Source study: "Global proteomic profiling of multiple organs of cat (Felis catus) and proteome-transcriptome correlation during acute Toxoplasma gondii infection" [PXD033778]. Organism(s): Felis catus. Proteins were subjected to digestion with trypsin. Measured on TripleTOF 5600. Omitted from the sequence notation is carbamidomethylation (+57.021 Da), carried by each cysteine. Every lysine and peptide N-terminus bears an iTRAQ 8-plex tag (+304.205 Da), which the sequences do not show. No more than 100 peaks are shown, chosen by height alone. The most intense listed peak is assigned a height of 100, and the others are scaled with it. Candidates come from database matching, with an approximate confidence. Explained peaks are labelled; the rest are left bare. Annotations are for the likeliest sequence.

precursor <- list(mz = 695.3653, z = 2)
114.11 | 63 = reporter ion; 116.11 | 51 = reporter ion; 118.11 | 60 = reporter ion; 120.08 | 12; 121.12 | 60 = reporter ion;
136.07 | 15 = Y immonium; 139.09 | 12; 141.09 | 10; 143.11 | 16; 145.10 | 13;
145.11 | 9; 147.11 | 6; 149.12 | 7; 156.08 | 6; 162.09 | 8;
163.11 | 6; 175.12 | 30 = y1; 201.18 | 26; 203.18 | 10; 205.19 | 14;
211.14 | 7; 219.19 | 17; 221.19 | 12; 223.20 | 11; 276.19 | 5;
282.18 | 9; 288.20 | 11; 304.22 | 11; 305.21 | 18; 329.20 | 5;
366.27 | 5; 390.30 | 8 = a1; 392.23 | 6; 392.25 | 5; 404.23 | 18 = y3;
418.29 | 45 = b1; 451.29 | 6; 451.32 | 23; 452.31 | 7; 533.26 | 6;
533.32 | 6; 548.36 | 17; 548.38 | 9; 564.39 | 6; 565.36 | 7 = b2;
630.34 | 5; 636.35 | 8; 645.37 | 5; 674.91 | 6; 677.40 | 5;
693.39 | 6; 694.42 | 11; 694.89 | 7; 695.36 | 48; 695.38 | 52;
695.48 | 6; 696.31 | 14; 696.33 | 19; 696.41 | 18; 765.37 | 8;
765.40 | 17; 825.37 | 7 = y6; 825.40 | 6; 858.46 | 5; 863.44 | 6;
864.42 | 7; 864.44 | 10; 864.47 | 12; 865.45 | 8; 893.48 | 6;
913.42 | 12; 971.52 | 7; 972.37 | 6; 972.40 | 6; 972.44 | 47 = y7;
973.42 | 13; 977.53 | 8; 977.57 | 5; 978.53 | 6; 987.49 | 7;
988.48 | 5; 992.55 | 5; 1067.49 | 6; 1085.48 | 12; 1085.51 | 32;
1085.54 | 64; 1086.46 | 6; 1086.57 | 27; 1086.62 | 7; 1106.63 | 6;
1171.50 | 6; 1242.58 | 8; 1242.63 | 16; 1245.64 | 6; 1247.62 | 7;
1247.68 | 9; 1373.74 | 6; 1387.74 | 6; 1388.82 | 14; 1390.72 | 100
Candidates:
1) IFEYETQR	95%
Chemical formula: C56[13C]7H96N15[15N]O19
Explained intensity: 28%
Bond coverage: 4 of 7
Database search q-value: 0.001
Protein match: LEM domain-containing protein (EMD, A0ABI7VTM4)
Location: 38-45
Taxon: Felis catus
Stretches of unproven order: E3-E5, T6-Q7